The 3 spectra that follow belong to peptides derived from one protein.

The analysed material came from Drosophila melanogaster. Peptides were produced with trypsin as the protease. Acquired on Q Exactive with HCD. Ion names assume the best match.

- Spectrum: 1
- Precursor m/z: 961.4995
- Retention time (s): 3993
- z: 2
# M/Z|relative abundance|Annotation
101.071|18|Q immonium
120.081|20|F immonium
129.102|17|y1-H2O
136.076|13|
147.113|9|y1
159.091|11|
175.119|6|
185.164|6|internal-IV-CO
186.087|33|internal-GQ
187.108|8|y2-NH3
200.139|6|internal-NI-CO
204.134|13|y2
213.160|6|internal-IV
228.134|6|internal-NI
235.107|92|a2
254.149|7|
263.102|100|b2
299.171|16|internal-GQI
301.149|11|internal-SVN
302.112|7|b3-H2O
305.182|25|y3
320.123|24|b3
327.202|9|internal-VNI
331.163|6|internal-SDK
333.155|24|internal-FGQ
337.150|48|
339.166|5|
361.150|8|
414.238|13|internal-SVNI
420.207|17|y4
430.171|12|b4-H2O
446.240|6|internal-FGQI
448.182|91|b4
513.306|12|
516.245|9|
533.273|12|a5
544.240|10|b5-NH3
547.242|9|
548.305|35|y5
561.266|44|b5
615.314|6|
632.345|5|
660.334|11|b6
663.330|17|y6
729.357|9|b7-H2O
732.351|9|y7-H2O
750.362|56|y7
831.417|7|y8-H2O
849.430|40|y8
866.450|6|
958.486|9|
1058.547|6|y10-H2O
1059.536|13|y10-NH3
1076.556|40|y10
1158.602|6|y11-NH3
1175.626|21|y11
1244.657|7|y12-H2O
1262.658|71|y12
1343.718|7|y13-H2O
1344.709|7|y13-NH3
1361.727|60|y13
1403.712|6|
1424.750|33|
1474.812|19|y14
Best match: DFGQIVSVNIVSDKDTGK
Reliability: very strong

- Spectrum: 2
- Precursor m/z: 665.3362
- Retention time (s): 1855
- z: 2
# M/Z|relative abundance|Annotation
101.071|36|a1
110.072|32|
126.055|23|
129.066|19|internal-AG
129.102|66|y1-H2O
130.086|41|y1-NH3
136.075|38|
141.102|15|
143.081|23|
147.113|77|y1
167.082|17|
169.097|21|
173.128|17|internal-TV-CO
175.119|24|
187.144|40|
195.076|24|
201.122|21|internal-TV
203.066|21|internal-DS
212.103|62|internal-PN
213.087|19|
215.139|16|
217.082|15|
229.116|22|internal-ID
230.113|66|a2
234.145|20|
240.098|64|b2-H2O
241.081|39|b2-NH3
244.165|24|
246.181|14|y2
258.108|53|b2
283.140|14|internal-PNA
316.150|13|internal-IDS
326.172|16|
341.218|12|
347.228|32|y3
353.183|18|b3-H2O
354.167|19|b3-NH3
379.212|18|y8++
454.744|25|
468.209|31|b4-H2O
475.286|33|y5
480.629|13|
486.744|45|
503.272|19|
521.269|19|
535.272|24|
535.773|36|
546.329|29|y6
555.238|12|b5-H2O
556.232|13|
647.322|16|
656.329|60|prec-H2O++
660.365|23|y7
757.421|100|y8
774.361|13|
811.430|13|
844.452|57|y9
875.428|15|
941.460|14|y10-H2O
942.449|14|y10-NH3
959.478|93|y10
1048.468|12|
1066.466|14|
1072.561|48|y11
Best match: QEIDSPNAGATVK
Reliability: very strong

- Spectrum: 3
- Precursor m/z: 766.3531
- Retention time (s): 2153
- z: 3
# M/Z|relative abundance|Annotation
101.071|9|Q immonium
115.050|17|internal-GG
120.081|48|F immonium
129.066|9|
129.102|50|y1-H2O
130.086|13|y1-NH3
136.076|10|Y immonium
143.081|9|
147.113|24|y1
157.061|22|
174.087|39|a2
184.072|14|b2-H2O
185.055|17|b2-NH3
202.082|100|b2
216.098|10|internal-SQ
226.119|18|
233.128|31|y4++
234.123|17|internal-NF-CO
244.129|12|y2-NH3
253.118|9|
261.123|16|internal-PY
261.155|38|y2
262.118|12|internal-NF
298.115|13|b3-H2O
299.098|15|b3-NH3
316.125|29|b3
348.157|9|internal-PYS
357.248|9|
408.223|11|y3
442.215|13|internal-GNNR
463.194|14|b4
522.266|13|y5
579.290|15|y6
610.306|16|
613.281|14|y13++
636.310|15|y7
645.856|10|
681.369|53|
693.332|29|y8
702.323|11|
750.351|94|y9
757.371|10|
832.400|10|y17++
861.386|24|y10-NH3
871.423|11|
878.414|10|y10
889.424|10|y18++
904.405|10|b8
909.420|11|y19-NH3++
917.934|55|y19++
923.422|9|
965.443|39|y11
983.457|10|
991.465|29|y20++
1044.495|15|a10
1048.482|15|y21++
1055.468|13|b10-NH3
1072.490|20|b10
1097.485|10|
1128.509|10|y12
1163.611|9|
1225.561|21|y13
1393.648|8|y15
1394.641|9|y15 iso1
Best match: NSNFGNNRPAPYSQGGGGGGFNK
Reliability: very strong

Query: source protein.
Heterogeneous nuclear ribonucleoprotein 87F (Hrb87F, P48810).

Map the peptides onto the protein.
QEIDSPNAGATVK (103-115), DFGQIVSVNIVSDKDTGK (137-154), NSNFGNNRPAPYSQGGGGGGFNK (331-353).

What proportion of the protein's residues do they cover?
They cover 54 of 385 residues (14%).